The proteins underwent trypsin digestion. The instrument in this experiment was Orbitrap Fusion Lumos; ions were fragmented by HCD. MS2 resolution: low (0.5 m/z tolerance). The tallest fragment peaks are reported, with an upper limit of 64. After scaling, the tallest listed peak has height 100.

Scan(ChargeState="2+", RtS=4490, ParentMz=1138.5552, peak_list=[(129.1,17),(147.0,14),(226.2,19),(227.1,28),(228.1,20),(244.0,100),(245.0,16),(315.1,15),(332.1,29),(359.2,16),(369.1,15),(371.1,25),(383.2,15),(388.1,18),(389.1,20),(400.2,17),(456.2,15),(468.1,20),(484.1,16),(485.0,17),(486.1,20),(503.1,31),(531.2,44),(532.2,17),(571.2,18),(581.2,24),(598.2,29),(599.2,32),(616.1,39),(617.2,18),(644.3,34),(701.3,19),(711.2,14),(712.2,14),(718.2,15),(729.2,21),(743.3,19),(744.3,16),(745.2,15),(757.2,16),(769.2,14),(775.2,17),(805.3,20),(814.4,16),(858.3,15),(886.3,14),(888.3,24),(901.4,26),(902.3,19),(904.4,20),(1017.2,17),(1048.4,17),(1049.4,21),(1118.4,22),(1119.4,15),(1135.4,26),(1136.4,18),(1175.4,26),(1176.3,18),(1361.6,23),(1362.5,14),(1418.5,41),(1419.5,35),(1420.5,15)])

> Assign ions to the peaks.
147.0: y1, 244.0: y2, 359.2: y3, 531.2: y5, 644.3: y6, 743.3: y7, 814.4: y8, 901.4: y9, 1048.4: y10, 1135.4: y11, 1361.6: y13, 1418.5: y14, 888.3: y17^2, 400.2: b4, 616.1: b6, 729.2: b7, 858.3: b8, 129.1: y1-H2O, 227.1: y2-NH3, 1118.4: y11-NH3, 484.1: b5-NH3, 598.2: b6-H2O, 599.2: b6-NH3, 711.2: b7-H2O, 532.2: y5 13C, 617.2: b6 13C, 902.3: y9 13C, 1119.4: y11-NH3 13C, 1136.4: y11 13C, 1362.5: y13 13C, 1419.5: y14 13C

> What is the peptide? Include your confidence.
INGDTDIEGPESFSAVITADPK [99%]